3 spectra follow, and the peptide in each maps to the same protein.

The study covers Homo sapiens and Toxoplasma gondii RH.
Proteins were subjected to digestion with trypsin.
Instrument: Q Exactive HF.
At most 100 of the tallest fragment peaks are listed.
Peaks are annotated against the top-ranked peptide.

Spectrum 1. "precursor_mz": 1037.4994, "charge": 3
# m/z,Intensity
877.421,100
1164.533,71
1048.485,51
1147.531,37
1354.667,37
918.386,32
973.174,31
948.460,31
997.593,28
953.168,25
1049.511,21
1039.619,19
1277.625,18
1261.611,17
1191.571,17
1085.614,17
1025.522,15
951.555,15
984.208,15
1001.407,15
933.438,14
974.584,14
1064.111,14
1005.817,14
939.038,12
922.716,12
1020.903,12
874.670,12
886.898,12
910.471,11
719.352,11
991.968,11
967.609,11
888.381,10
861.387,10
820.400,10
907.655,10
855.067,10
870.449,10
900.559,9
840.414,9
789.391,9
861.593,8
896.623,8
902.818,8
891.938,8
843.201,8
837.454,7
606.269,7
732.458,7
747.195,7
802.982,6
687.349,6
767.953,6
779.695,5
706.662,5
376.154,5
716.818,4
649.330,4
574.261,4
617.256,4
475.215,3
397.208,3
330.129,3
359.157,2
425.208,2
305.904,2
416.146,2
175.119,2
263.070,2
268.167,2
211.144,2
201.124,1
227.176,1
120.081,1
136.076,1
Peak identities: 175.119 = y1; 606.269 = y5; 719.352 = y6; 820.400 = y7; 877.421 = y8; 948.460 = y9; 1049.511 = y10; 1164.533 = y11; 1277.625 = y12; 263.070 = b2; 376.154 = b3; 933.438 = b10; 1147.531 = b12; 574.261 = y11-NH3++; 330.129 = internal-VDD; 359.157 = internal-GSDV
Sequences that fit:
1. M(+15.99)DLVGSVAGSDVIIVDDMIDTAGTLC(+57.02)EAAR (prob. 99%)

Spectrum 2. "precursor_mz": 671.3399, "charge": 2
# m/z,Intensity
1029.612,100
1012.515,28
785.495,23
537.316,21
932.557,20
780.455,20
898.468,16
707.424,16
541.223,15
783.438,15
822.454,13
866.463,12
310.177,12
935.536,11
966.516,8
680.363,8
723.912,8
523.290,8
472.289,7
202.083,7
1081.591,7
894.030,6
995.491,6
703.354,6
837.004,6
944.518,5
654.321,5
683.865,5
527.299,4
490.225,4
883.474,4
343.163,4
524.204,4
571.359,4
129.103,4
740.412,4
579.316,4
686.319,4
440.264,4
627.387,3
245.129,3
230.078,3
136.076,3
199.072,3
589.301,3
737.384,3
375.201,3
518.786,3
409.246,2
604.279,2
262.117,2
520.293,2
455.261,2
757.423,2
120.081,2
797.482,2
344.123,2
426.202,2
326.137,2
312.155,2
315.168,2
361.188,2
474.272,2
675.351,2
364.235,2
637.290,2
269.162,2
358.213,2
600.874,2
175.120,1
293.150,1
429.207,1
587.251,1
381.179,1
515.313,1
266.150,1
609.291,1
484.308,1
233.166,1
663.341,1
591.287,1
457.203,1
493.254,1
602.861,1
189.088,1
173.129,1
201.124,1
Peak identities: 310.177 = y2; 409.246 = y3; 523.290 = y4; 783.438 = y6; 898.468 = y7; 1012.515 = y8; 293.150 = y2-NH3; 995.491 = y8-NH3; 199.072 = b2-H2O; 312.155 = b3-H2O; 426.202 = b4-H2O; 541.223 = b5-H2O; 189.088 = a2; 315.168 = internal-SLN; 343.163 = internal-LND; 361.188 = internal-FNV; 375.201 = internal-LFN; 474.272 = internal-LFNV; 120.081 = immonium F; 136.076 = immonium Y
Sequences that fit:
1. ESLNDLFNVKY (prob. 99%)

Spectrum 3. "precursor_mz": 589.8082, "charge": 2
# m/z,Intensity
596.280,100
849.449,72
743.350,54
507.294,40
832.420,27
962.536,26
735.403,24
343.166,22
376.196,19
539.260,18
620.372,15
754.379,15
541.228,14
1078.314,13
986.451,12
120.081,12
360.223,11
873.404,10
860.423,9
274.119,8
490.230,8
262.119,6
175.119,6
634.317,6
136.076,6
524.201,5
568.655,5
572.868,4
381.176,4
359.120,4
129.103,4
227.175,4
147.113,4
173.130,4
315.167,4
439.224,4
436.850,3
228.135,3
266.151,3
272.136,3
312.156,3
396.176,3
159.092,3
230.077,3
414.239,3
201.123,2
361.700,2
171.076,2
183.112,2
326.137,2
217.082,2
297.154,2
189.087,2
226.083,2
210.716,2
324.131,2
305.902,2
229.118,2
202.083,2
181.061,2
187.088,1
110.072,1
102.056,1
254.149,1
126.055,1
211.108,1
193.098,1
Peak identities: 147.113 = y1; 360.223 = y3; 507.294 = y4; 620.372 = y5; 735.403 = y6; 849.449 = y7; 962.536 = y8; 217.082 = b2; 129.103 = y1-H2O; 832.420 = y7-NH3; 312.156 = b3-H2O; 541.228 = b5-H2O; 102.056 = a1; 189.087 = a2; 297.154 = internal-SLN-H2O; 315.167 = internal-SLN; 490.230 = internal-NDLF; 120.081 = immonium F
Sequences that fit:
1. ESLNDLFNVK (prob. 99%)
Probably mixed in: LISWYDNEFGYSNR (3+), giving 175.119 = y1; 227.175 = b2; 376.196 = y3; 539.260 = y4; 596.280 = y5; 743.350 = y6

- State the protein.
  ribose-phosphate diphosphokinase (BN1205_087410, B9QPX7, Toxoplasma gondii).

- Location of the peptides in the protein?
  MDLVGSVAGSDVIIVDDMIDTAGTLCEAAR (445-474), ESLNDLFNVK (547-556), ESLNDLFNVKY (547-557).

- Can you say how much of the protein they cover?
  7% of the protein: 41 of 557 residues.